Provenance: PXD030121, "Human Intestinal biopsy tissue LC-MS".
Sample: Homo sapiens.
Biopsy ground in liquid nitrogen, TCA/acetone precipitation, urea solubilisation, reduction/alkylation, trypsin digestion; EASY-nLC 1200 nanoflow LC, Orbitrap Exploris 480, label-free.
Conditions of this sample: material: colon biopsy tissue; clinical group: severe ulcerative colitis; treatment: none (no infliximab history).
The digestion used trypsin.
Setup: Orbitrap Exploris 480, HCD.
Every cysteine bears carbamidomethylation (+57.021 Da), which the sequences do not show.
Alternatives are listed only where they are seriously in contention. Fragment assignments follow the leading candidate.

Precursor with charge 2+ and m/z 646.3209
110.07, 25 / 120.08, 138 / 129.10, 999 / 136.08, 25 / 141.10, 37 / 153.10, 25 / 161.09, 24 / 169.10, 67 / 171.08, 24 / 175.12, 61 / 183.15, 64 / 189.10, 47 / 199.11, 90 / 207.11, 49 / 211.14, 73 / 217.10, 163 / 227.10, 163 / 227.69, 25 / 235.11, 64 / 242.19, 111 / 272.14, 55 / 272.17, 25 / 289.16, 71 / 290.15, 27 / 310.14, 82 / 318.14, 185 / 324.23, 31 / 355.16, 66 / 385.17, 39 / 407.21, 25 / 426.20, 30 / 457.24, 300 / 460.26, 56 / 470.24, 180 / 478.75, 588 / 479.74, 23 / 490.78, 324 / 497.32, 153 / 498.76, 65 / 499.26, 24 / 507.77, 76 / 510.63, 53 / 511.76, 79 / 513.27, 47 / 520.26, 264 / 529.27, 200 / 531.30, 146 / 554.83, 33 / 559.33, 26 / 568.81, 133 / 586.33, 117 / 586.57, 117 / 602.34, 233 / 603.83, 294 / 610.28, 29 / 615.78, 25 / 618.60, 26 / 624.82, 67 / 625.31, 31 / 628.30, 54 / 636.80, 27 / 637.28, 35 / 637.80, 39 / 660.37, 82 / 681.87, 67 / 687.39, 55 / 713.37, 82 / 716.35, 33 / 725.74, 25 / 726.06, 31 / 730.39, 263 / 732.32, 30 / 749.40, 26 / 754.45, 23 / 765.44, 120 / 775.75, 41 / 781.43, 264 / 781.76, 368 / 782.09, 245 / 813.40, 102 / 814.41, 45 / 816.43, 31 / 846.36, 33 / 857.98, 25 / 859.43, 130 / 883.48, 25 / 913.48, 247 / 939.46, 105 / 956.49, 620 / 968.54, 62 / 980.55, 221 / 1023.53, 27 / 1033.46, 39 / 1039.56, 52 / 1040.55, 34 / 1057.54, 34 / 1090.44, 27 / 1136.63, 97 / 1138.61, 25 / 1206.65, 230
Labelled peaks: 175.12 (y1), 289.16 (y2), 460.26 (y3), 531.30 (y4), 602.34 (y5), 730.39 (y6), 859.43 (y7), 956.49 (y8), 478.75 (y8²⁺), 1057.54 (y9), 529.27 (y9²⁺), 235.11 (b2), 272.14 (y2-NH3), 713.37 (y6-NH3), 939.46 (y8-NH3), 470.24 (y8-NH3²⁺), 520.26 (y9-H2O²⁺), 217.10 (b2-H2O), 318.14 (b3-H2O), 207.11 (a2), 355.16 (int. PEQ), 426.20 (int. PEQA), 120.08 (imm(F))
Proposed peptide: FSTPEQAAK(+43.01)NR
Reliability: strong, 90%
Modified residues: carbamylation on K9; Chemical formula: C54H86N18O19; Mass error: -3.4 ppm; Bond coverage: 9 of 10; Taxon: Homo sapiens; Precursor neutral mass: 1290.627 Da; Residues the ladder does not order: F1-S2